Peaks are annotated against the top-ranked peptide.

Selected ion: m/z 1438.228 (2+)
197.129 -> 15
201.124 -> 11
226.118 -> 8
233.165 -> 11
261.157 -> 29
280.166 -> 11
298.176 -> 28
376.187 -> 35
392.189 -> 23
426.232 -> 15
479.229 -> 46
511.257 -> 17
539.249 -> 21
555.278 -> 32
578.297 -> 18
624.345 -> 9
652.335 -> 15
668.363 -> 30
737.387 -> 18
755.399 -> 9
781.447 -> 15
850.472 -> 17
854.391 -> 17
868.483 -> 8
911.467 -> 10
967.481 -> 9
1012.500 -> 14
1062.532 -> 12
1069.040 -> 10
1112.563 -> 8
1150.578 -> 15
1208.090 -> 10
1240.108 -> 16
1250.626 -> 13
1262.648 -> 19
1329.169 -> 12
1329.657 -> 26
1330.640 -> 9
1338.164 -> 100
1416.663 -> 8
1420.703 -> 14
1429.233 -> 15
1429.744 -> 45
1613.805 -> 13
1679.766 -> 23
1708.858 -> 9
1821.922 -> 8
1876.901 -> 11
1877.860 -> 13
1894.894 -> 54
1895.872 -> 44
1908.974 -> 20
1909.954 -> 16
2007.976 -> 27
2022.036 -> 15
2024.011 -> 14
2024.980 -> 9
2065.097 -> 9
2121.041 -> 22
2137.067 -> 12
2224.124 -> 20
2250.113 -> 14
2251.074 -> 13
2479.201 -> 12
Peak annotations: 1908.974 (y17), 2022.036 (y18 +L), 2137.067 (y19 +D), 1069.040 (y19^2), 2224.124 (y20 +S), 1112.563 (y20^2), 1250.626 (y22^2 +YL), 261.157 (b2 +FL), 376.187 (b3 +D), 539.249 (b4 +Y), 652.335 (b5 +L), 854.391 (b7 +SD), 967.481 (b8 +L), 2024.011 (b18-H2O), 2024.980 (b18-NH3), 1012.500 (b18-H2O^2), 233.165 (a2), 511.257 (a4), 1429.233 (precursor-H2O^2), 280.166 (int SIP-H2O), 298.176 (int SIP), 426.232 (int PVTQ), 555.278 (int PVTQE), 668.363 (int PVTQEL), 1429.744 (precursor-H2O^2 iso1)
Match: FLDYLSDLCVSM[Oxidation]NKSIPVTQELICK [0.85]
Molecular formula: C127H207N29O40S3; Theoretical neutral mass: 2874.4217 Da; Matched intensity: 39%; Cleavages seen: 7 of 24; Taxon: Homo sapiens; Measured neutral mass: 2874.441 Da; Residues whose order the peaks leave open: F1-L2, C9-K25

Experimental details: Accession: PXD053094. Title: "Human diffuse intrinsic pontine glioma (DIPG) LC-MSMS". The analysed material came from Homo sapiens. The digest was prepared with trypsin. The instrument was Q Exactive HF, and the fragmentation method was HCD.